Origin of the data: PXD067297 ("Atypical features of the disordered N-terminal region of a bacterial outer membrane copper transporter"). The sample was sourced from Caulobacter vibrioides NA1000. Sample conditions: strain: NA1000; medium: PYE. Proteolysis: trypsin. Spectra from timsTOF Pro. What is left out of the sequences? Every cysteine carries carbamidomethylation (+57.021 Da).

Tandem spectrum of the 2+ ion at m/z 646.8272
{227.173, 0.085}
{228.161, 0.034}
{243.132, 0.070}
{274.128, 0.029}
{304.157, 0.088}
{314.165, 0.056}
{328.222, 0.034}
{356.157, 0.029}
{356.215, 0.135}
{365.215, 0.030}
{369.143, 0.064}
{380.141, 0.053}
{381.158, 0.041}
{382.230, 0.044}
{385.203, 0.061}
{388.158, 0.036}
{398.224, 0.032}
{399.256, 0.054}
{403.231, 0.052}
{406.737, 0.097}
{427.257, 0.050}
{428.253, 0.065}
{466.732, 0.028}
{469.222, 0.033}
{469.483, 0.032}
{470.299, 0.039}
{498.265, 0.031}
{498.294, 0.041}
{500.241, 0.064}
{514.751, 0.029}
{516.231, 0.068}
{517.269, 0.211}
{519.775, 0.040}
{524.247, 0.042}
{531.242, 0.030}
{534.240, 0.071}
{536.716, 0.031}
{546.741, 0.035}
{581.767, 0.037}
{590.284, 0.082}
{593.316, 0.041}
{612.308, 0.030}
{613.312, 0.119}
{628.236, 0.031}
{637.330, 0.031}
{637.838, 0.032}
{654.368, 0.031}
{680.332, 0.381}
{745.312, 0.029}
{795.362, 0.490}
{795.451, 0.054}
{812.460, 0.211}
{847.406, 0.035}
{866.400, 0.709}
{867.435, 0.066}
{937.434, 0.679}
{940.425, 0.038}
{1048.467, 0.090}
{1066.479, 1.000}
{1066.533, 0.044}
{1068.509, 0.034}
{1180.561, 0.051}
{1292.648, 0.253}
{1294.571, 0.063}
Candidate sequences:
- LLQ(deam)AADYNVER	confident
Theoretical neutral mass: 1291.6408 Da
Mass error: -0.8 ppm
Matched intensity: 71%
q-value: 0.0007
Protein match: ATP-dependent Clp protease ATP-binding subunit ClpX (clpX, B8GX14)
Organism: Caulobacter vibrioides
What each peak is: 1066.479 -> y9 | 866.400 -> y7 | 937.434 -> y8 | 795.362 -> y6 | 680.332 -> y5 | 1292.648 -> parent | 517.269 -> y4 | 356.215 -> b3 | 613.312 -> b6 | 1048.467 -> y9-H2O | 304.157 -> y2 | 227.173 -> b2 | 590.284 -> y10²⁺ | 243.132 -> internal-LQ(deam) | 500.241 -> y4-NH3 | 399.256 -> a4 | 403.231 -> y3 | 427.257 -> b4 | 498.294 -> b5 | 470.299 -> a5 | 581.767 -> y10-NH3²⁺ | 328.222 -> a3 | 469.222 -> y8²⁺